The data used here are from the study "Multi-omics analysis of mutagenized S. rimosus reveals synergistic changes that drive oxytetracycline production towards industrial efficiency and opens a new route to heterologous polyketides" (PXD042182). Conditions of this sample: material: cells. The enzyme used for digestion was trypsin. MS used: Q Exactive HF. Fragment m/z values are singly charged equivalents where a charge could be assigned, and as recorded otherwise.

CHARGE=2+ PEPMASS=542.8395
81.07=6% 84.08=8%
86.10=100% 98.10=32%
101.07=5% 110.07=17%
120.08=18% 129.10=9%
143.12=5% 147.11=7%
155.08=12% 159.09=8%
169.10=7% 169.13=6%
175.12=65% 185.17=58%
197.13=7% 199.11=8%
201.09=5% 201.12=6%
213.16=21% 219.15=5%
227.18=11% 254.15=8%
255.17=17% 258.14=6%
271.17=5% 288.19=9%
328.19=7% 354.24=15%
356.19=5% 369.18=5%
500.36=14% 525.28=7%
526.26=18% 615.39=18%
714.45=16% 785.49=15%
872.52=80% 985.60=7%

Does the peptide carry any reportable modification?
None to report.

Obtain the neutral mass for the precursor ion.
Multiplying (m/z − 1.00728) by 2 gives a neutral mass of 1083.664 Da.

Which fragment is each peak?
175.12: y1
500.36: y4
615.39: y5
714.45: y6
785.49: y7
872.52: y8
213.16: b2
271.17: y2-17
185.17: a2
201.12: int LS
227.18: int LL
258.14: int SAV
328.19: int DVL
86.10: imm L/I

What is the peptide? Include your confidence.
VLSAVDVLLR
Match confidence: 99%